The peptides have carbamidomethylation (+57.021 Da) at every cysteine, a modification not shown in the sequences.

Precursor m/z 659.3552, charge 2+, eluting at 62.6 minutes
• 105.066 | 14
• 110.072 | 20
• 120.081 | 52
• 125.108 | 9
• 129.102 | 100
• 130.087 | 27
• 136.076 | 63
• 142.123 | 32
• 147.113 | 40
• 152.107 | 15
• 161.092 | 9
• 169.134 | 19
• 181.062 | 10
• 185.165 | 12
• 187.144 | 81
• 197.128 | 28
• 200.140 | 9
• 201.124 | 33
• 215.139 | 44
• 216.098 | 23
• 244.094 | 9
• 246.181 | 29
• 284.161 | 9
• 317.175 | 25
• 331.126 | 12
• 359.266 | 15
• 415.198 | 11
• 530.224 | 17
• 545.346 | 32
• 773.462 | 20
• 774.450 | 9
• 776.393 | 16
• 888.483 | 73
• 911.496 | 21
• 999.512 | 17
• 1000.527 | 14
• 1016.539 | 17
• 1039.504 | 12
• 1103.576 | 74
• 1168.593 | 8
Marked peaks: 129.102 [y1-H2O], 130.087 [y1-NH3], 147.113 [y1], 187.144 [a2], 197.128 [b2-H2O], 215.139 [b2], 216.098 [internal SQ], 244.094 [internal QD], 246.181 [y2], 284.161 [b3-H2O], 331.126 [internal SQD], 359.266 [y3], 415.198 [internal LDW], 530.224 [internal DLDW], 545.346 [y4], 773.462 [y6], 888.483 [y7], 999.512 [y8-NH3], 1016.539 [y8], 1103.576 [y9]
Leading candidate: LTSQDLDWIVK (confidence 99%)
Modified residues: none
Mass error: -1.3 ppm
Intensity explained: 63%
Backbone bonds with an ion: 8 of 10
Source protein: Putative molybdopterin binding domain family protein (FOB64_001809, A0A8H6C0F3)
Order not shown by the fragments: L1-T2, L6-D7

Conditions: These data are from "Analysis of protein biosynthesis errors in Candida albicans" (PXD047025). Species: Candida albicans. The study develops mass spectrometry and bioinformatics pipelines to detect low-level amino acid misincorporation across the Candida albicans proteome. It compares a wild-type strain with an engineered strain that misincorporates leucine at high levels at CUG codons. Each lysate was split into 8 gel fractions, and the fractions were reinjected using exclusion lists. Experimental condition: strain: T0; genotype: wild type; material: cells; medium: YPD; time: exponential phase (OD 1.0-1.5). Proteolysis: trypsin. Note that the instrument was Q Exactive.